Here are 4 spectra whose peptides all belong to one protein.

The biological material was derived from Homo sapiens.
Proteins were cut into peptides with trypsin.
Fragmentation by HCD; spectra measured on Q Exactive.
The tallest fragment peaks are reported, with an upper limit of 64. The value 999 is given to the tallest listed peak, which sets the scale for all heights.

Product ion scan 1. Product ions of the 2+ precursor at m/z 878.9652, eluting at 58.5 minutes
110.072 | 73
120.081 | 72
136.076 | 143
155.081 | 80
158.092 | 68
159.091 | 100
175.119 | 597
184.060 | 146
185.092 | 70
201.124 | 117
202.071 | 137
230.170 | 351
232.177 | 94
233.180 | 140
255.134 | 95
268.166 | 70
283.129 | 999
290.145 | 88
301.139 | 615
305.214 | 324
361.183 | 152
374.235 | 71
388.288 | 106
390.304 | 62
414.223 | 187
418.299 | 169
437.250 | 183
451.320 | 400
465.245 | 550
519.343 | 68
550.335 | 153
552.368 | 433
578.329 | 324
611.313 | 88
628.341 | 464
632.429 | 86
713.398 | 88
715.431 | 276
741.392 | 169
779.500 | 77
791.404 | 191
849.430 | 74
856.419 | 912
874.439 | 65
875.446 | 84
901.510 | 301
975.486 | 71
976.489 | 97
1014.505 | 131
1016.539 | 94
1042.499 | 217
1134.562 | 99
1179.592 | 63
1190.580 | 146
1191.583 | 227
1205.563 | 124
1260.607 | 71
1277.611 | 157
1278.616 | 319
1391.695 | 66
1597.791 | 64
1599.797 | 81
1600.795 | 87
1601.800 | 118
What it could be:
1. [+304.2071]-C[+57.0215]LYDWYTK[+304.2071]	firm, 99%
Fragment matches: 856.419 b(4), 465.245 b(1), 552.368 y(2), 451.320 y(1), 305.214 intact tag, 578.329 b(2), 901.510 y(4), 715.431 y(3), 1042.499 b(5), 437.250 a(1), 741.392 b(3), 550.335 a(2), 136.076 immonium Y, 1014.505 a(5), 1205.563 b(6), 159.091 immonium W, 1016.539 y(5), 713.398 a(3), 1179.592 y(6)

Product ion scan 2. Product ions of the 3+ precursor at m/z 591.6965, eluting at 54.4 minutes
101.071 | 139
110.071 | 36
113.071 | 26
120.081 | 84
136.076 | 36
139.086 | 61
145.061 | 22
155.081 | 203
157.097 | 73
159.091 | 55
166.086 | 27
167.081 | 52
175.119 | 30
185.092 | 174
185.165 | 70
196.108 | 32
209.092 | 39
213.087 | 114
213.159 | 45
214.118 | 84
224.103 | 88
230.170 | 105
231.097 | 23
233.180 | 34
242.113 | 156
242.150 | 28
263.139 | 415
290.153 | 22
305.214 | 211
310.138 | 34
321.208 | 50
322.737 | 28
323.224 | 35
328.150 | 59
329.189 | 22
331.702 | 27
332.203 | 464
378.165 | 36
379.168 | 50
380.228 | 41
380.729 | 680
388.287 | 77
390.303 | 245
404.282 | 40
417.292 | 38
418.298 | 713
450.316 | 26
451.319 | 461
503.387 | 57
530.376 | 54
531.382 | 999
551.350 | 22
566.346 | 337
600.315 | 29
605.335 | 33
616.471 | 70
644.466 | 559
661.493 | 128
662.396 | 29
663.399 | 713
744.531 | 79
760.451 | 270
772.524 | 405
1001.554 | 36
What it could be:
1. [+304.2071]-ILLQPGSPPDK[+304.2071]	firm, 99%
Fragment matches: 531.382 b(2), 418.298 b(1), 663.399 y(3), 380.729 y(4)++, 644.466 b(3), 332.203 y(3)++, 451.319 y(1), 772.524 b(4), 566.346 y(2), 760.451 y(4), 390.303 a(1), 305.214 intact tag, 155.081 internal PG, 185.092 internal SP, 242.113 internal PGS, 101.071 immonium Q, 213.087 internal PD, 224.103 internal PGS-H2O, 744.531 a(4), 157.097 internal SP-CO, 616.471 a(3), 503.387 a(2), 167.081 internal SP-H2O, 1001.554 y(7), 310.138 internal PPD, 242.150 internal LQ, 145.061 internal GS

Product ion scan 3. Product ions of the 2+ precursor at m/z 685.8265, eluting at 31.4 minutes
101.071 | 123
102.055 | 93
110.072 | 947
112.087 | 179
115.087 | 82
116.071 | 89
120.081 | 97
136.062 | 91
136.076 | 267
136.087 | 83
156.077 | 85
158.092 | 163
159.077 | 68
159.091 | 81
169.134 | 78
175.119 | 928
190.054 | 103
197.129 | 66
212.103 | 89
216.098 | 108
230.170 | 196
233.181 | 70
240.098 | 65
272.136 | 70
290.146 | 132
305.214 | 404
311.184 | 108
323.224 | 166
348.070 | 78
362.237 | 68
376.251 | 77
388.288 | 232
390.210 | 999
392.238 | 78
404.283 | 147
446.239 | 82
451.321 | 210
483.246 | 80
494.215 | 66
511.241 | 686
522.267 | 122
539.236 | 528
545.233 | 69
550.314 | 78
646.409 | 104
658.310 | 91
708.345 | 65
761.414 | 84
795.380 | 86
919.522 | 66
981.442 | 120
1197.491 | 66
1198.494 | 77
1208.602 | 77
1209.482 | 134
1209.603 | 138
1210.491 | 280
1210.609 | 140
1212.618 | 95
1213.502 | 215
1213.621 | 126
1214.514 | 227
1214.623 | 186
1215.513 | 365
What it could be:
1. [+304.2071]-GC[+57.0215]WSADSQR	firm, 99%
Fragment matches: 390.210 y(3), 175.119 y(1), 305.214 intact tag, 112.087 immonium R-NH3, 158.092 y(1)-NH3, 101.071 immonium Q, 522.267 b(2), 981.442 b(6), 795.380 b(4), 159.091 immonium W, 362.237 b(1), 708.345 b(3)

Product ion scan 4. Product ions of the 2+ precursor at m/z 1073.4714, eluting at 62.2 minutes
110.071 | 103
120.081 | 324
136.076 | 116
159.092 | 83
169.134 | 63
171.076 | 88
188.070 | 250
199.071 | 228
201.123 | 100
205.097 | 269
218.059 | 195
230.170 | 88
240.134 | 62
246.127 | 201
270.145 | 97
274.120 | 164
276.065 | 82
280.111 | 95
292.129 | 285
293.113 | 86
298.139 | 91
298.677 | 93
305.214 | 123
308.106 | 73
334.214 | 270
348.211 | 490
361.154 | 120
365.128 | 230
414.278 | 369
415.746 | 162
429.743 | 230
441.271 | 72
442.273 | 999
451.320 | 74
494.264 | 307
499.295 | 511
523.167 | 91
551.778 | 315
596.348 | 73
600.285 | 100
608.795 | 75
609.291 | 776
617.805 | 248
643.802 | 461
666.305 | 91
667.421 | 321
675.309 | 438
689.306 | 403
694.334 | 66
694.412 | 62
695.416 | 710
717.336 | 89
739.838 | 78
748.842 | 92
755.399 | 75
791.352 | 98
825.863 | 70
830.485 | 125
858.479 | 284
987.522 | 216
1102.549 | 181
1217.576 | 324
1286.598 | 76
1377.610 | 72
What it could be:
1. [+304.2071]-HGPVYEDDC[+57.0215]FGC[+57.0215]LSW	firm, 99%
Fragment matches: 442.273 b(1), 609.291 b(8)++, 695.416 b(4), 499.295 b(2), 689.306 b(9)++, 414.278 a(1), 1217.576 b(8), 120.081 immonium F, 667.421 a(4), 551.778 b(7)++, 292.129 y(2), 858.479 b(5), 205.097 y(1), 365.128 internal C[+57.0215]FG, 987.522 b(6), 218.059 internal GC[+57.0215], 1102.549 b(7), 274.120 y(2)-H2O, 830.485 a(5), 305.214 intact tag, 361.154 internal C[+57.0215]LS, 136.076 immonium Y, 110.071 immonium H, 201.123 internal LS, 600.285 b(8)-H2O++, 791.352 b(11)++, 280.111 internal C[+57.0215]F-CO, 523.167 internal YEDD, 293.113 internal YE, 159.092 immonium W, 276.065 internal DC[+57.0215], 596.348 b(3), 308.106 internal C[+57.0215]F, 1377.610 b(9)

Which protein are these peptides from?
Acylamino-acid-releasing enzyme (APEH, P13798).

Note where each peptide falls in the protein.
HGPVYEDDCFGCLSW (141-155), CLYDWYTK (332-339), GCWSADSQR (367-375), ILLQPGSPPDK (487-497).

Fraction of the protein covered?
6% of the sequence (43 out of 732 residues).